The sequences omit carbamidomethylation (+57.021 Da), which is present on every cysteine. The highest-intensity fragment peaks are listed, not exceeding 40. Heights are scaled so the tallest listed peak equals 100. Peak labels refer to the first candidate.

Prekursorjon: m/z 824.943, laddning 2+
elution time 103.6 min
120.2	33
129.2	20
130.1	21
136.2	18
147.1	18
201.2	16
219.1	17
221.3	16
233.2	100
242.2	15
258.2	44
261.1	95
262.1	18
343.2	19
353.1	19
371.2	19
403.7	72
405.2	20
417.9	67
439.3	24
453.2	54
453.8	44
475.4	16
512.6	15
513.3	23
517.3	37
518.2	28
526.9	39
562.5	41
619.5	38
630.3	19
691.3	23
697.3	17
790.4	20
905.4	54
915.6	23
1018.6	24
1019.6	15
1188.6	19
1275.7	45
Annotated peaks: {"147.1": "y1", "262.1": "y2", "475.4": "y4", "691.3": "y6", "790.4": "y7", "905.4": "y8", "453.2": "y8^2", "1018.6": "y9", "1188.6": "y11", "1275.7": "y12", "261.1": "b2", "129.2": "y1-H2O", "130.1": "y1-NH3", "343.2": "y3-H2O", "233.2": "a2", "120.2": "imm. F", "1019.6": "y9 isotope"}
First choice: LFISGLLDVTDNVDK
Est. probability: 0.99
Formula: C74H121N17O25
Monoisotopic mass: 1647.8720 Da
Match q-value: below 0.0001
Source protein: NAD-specific glutamate dehydrogenase (gdh, A0R1C2)
Protein positions: 848-862
Protein's organism: Mycolicibacterium smegmatis
Neutral mass: 1647.871 Da
Stretches of unproven order: L1-F2, G5-L6, T10-D11, N12-V13

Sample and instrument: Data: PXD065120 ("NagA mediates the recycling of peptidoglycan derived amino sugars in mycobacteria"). This sample is of Mycolicibacterium smegmatis origin. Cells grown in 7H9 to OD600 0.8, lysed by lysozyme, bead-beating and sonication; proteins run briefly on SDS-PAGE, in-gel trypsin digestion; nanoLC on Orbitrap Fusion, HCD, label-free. Sample details: material: whole cells; medium: Middlebrook 7H9; time: mid-exponential phase (OD600 0.8); genotype: wild type. Peptides were produced with trypsin as the protease. Source instrument: Orbitrap Fusion. Fragment m/z values are accurate only to about 0.5.